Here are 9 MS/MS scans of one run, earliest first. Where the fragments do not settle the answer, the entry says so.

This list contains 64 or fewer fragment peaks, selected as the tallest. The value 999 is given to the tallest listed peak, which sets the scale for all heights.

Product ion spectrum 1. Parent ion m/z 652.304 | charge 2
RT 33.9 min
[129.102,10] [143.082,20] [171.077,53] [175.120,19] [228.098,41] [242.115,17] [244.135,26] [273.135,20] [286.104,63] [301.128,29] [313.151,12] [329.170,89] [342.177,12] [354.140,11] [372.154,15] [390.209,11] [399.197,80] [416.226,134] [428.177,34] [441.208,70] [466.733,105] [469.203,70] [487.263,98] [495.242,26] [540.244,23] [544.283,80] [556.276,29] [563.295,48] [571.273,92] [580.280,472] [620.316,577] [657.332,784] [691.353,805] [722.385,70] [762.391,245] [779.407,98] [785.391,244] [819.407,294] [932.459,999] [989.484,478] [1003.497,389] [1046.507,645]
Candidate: GSP[Oxidation]GGP[Oxidation]GAAGFP[Oxidation]GAR
Confidence in the match: 0.75
Alternatives: -
Ion assignments: int(AA) at 143.08; int(P[Oxidation]G) at 171.08; y(1) at 175.12; int(P[Oxidation]GG) at 228.10; int(P[Oxidation]GA) at 242.12; int(P[Oxidation]GAA) at 313.15; b(5)-H2O at 354.14; b(5) at 372.15; y(4)-NH3 at 399.20; y(4) at 416.23; y(10)++ at 466.73; int(P[Oxidation]GGP[Oxidation]GA) at 469.20; y(11)++ at 495.24; y(5) at 563.30; y(13)++ at 580.28; y(6) at 620.32; y(7) at 691.35; y(8) at 762.39; y(9) at 819.41; y(10) at 932.46; y(11) at 989.48; y(12) at 1046.51

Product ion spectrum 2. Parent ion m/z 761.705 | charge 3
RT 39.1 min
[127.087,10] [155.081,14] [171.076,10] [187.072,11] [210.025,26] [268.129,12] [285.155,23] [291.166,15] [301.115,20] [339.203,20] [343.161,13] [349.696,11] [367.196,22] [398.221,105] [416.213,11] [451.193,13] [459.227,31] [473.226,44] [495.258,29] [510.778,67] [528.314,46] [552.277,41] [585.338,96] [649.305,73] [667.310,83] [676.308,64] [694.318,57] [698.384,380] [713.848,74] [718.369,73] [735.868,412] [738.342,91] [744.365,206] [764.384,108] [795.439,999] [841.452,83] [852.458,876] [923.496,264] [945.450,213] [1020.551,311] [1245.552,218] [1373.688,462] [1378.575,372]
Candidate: GEGGPP[Oxidation]GVAGPP[Oxidation]GGSGPAGPP[Oxidation]GPQGVK
Confidence in the match: 0.35
Alternatives: -
Ion assignments: int(GP-CO) at 127.09; int(GP) at 155.08; int(P[Oxidation]G) at 171.08; b(2) at 187.07; int(GPP[Oxidation]) at 268.13; int(QGV) at 285.16; b(4) at 301.12; y(7)++ at 349.70; int(PP[Oxidation]GV) at 367.20; y(8)++ at 398.22; int(PP[Oxidation]GVAG) at 495.26; y(11)++ at 510.78; y(5) at 528.31; int(P[Oxidation]GPQGV) at 552.28; y(6) at 585.34; b(8) at 667.31; y(7) at 698.38; y(17)-H2O++ at 735.87; b(9) at 738.34; y(18)-H2O++ at 764.38; y(8) at 795.44; y(9) at 852.46; y(10) at 923.50; y(11) at 1020.55; b(16)-H2O at 1245.55; y(16)-H2O at 1373.69

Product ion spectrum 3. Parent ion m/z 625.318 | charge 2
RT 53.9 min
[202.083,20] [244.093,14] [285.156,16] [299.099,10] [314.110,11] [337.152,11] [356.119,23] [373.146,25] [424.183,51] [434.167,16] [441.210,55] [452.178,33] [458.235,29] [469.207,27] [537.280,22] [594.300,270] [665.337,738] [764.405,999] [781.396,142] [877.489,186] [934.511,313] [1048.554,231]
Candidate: SNNGLVAGFQSR
Confidence in the match: 0.99
Alternatives: -
Ion assignments: b(2) at 202.08; int(NGL) at 285.16; b(3)-NH3 at 299.10; b(4)-NH3 at 356.12; b(4) at 373.15; b(5)-NH3 at 469.21; y(4) at 537.28; y(5) at 594.30; y(6) at 665.34; y(7) at 764.41; y(8) at 877.49; y(9) at 934.51; y(10) at 1048.55

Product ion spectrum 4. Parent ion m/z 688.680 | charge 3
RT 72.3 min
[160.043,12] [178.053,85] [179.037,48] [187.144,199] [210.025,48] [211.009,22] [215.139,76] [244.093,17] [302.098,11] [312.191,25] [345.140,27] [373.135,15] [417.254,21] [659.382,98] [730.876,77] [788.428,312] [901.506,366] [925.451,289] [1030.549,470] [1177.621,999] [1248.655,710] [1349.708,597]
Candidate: TLAGEN[Deamidated]QTAFEIEELNRK
Confidence in the match: 0.70
Alternatives: TLAGENQ[Deamidated]TAFEIEELNRK (confidence 0.20)
Ion assignments (best match): a(2) at 187.14; b(2) at 215.14; int(N[Deamidated]Q) at 244.09; int(GEN[Deamidated]) at 302.10; int(N[Deamidated]QT) at 345.14; int(EN[Deamidated]Q) at 373.14; y(3) at 417.25; y(5) at 659.38; y(12)-NH3++ at 730.88; y(6) at 788.43; y(7) at 901.51; y(16)++ at 925.45; y(8) at 1030.55; y(9) at 1177.62; y(10) at 1248.66; y(11) at 1349.71

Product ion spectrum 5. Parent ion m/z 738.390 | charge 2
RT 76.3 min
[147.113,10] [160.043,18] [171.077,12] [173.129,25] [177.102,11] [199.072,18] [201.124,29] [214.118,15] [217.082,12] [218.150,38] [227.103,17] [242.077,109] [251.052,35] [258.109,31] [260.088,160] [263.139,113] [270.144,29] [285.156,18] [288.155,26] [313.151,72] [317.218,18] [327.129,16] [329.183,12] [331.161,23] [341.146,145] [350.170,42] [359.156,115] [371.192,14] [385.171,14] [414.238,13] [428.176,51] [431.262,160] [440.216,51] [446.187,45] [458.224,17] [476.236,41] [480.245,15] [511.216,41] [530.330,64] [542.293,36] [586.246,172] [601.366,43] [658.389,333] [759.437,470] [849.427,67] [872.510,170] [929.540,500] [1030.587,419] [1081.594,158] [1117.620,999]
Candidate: [Carbamyl]-DTVSTGLTGAVNVAK
Confidence in the match: 0.80
Alternatives: -
Ion assignments: y(1) at 147.11; y(2)-NH3 at 201.12; int(VN) at 214.12; y(2) at 218.15; b(2)-H2O at 242.08; b(2) at 260.09; int(TVS-H2O) at 270.14; int(AVN) at 285.16; int(TVS) at 288.16; y(3) at 317.22; int(GLTG) at 329.18; a(3) at 331.16; b(3)-H2O at 341.15; b(3) at 359.16; y(4)-NH3 at 414.24; b(4)-H2O at 428.18; y(4) at 431.26; b(4) at 446.19; y(5) at 530.33; b(6)-H2O at 586.25; y(6) at 601.37; y(7) at 658.39; y(8) at 759.44; y(10) at 929.54; y(11) at 1030.59; y(12) at 1117.62

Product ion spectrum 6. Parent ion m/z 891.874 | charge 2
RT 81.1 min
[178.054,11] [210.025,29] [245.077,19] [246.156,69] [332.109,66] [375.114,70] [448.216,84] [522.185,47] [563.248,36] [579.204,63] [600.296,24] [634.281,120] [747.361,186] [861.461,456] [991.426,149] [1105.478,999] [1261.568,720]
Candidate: [Carbamyl]-SEDFGVNEDLADSDAR
Confidence in the match: 0.85
Alternatives: -
Ion assignments: int(ED) at 245.08; y(2) at 246.16; b(3) at 375.11; y(4) at 448.22; b(4) at 522.19; y(5) at 563.25; b(5) at 579.20; y(6) at 634.28; y(7) at 747.36; y(9) at 991.43; y(10) at 1105.48; y(12) at 1261.57

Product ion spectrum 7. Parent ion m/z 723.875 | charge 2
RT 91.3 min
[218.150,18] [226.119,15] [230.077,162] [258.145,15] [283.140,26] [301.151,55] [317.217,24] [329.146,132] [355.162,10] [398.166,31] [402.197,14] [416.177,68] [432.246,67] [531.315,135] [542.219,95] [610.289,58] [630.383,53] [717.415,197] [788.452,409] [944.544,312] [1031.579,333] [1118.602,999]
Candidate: [Carbamyl]-DAVSSGVASVVDVAK
Confidence in the match: 0.85
Alternatives: -
Ion assignments: y(2) at 218.15; b(2) at 230.08; int(AVS) at 258.15; a(3) at 301.15; y(3) at 317.22; b(3) at 329.15; b(4)-H2O at 398.17; b(4) at 416.18; y(4) at 432.25; y(5) at 531.32; b(6)-H2O at 542.22; y(6) at 630.38; y(7) at 717.42; y(8) at 788.45; y(10) at 944.54; y(11) at 1031.58; y(12) at 1118.60

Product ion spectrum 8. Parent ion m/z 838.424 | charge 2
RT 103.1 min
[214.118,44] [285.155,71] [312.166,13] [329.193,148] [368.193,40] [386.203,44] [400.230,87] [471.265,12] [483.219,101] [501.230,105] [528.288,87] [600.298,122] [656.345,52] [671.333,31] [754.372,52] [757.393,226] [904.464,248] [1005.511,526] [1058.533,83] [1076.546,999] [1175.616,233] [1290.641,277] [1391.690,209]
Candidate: [Carbamyl]-GLATDVATFTQGAAPGR
Confidence in the match: 0.90
Alternatives: -
Ion assignments: b(2) at 214.12; b(3) at 285.16; y(3)-NH3 at 312.17; y(3) at 329.19; b(4)-H2O at 368.19; b(4) at 386.20; y(4) at 400.23; y(5) at 471.27; b(5)-H2O at 483.22; b(5) at 501.23; y(6) at 528.29; b(6) at 600.30; y(7) at 656.35; b(7) at 671.33; b(8)-H2O at 754.37; y(8) at 757.39; y(9) at 904.46; y(10) at 1005.51; y(11)-H2O at 1058.53; y(11) at 1076.55; y(12) at 1175.62; y(13) at 1290.64; y(14) at 1391.69

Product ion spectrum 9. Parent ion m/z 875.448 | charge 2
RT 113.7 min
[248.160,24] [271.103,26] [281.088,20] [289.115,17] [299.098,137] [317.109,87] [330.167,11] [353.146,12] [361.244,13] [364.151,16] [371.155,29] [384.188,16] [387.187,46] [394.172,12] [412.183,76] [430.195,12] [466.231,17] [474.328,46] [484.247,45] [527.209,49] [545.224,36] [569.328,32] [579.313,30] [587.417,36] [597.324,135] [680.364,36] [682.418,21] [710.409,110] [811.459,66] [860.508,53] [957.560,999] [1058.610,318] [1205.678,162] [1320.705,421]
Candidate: [Carbamyl]-DGTIDFTPGSELLITK
Confidence in the match: 0.75
Alternatives: -
Ion assignments: y(2) at 248.16; a(3) at 289.12; b(3)-H2O at 299.10; b(3) at 317.11; int(TID) at 330.17; y(3) at 361.24; int(DFT) at 364.15; int(PGSE) at 371.16; int(GTID) at 387.19; b(4)-H2O at 412.18; b(4) at 430.20; y(4) at 474.33; b(5)-H2O at 527.21; b(5) at 545.22; y(5) at 587.42; int(PGSELL) at 597.32; y(8) at 860.51; y(9) at 957.56; y(10) at 1058.61; y(11) at 1205.68; y(12) at 1320.71

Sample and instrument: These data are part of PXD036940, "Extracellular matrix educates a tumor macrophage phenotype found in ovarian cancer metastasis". Source species: Homo sapiens. The study asks whether the tumor extracellular matrix directly educates tumor-associated macrophage phenotypes in ovarian cancer omental metastasis. Patient metastatic tissues were decellularized, and their ECM composition was profiled by ECM-focused proteomics; these profiles were grouped into ECM composition groups and related to disease score and immune cell counts. Monocytes were then cultured on the decellularized tissues. The protease here was trypsin. The peptides were measured on Q Exactive.